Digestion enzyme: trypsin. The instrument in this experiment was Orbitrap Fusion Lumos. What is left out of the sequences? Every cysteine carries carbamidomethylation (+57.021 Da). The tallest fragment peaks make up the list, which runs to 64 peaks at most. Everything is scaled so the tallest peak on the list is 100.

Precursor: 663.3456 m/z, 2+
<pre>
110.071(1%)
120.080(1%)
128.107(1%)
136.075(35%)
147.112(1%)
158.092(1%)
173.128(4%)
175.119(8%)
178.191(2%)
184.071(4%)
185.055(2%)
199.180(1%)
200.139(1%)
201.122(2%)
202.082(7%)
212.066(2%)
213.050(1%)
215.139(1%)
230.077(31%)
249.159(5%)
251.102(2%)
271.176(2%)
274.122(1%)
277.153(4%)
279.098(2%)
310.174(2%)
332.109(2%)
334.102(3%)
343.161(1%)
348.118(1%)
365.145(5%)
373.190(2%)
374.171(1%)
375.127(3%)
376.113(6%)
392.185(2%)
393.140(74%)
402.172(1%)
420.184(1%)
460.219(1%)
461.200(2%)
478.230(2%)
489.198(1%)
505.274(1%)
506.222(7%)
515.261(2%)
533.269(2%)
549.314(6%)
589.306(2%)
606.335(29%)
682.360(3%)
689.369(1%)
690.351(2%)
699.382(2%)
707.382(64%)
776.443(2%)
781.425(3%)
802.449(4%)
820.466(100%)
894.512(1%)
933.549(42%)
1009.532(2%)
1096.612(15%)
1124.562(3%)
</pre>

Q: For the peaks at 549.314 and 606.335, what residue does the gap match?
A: gap=57.021; residue=glycine (G); residue mass=57.021

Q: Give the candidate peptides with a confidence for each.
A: NDYIITGGGFLR (0.99)

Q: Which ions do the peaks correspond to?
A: 175.119 [y1]; 549.314 [y5]; 606.335 [y6]; 707.382 [y7]; 820.466 [y8]; 933.549 [y9]; 1096.612 [y10]; 230.077 [b2]; 393.140 [b3]; 506.222 [b4]; 158.092 [y1-NH3]; 271.176 [y2-NH3]; 589.306 [y6-NH3]; 689.369 [y7-H2O]; 690.351 [y7-NH3]; 802.449 [y8-H2O]; 212.066 [b2-H2O]; 213.050 [b2-NH3]; 375.127 [b3-H2O]; 376.113 [b3-NH3]; 489.198 [b4-NH3]; 202.082 [a2]; 365.145 [a3]; 478.230 [a4]; 215.139 [int. IT]; 249.159 [int. YI-CO]; 251.102 [int. DY-CO]; 277.153 [int. YI]; 279.098 [int. DY]; 120.080 [imm(F)]; 136.075 [imm(Y)]

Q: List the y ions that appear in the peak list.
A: y1, y5, y6, y7, y8, y9 and y10.

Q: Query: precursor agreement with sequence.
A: Calculation gives m/z 663.3461, hence an error of -0.7 ppm.

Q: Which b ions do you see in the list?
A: b2, b3 and b4.

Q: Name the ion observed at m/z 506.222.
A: You are looking at b4 at m/z 506.222, which corresponds to the first 4 residues (NDYI), charge 1+.